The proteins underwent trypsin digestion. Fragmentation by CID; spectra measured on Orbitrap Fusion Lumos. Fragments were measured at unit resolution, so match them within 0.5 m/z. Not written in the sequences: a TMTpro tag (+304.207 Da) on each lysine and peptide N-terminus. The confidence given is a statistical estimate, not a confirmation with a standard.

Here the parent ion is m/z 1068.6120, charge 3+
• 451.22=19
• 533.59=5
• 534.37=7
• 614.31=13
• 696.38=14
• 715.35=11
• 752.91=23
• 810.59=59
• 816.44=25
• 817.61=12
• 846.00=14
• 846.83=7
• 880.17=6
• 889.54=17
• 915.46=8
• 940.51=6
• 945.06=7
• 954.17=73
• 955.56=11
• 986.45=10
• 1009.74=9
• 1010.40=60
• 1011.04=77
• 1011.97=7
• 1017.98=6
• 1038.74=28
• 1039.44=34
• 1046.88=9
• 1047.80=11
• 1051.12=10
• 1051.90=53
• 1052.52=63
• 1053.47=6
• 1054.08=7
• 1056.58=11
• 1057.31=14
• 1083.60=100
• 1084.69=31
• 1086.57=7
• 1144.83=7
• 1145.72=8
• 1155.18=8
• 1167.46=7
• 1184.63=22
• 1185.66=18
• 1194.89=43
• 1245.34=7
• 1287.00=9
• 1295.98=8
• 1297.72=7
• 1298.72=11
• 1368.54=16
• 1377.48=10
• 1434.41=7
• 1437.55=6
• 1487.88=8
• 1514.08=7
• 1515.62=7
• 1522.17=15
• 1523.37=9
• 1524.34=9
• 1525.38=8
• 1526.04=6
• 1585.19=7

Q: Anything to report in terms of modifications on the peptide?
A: None.

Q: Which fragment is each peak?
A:
451.22	y1 +K
614.31	y2 +Y
715.35	y3 +T
816.44	y4 +T
915.46	y5 +V
986.45	y6 +A
1083.60	y7 +P
1184.63	y8 +T
1297.72	y9 +L
696.38	b7++
752.91	b8++ +I
810.59	b9++ +D
846.00	b10++ +A
889.54	b11++ +S
954.17	b12++ +E
1011.04	b13++ +L
1194.89	b17++
1245.34	b18++ +T
1377.48	b20++ +TY
1487.88	b8-NH3
945.06	b12-H2O++
1052.52	b14-H2O++ or b14-NH3++
817.61	y4 13C
1084.69	y7 13C
1185.66	y8 13C

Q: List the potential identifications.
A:
#1 VTEKPEVIDASELTPAVTTYK	almost certain, 99%

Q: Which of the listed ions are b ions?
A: b7, b8, b9, b10, b11, b12, b13, b17, b18 and b20.

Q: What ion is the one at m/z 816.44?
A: What appears at m/z 816.44 is y4, namely the last 4 residues (TTYK), charge 1+.

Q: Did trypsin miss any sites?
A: None were missed.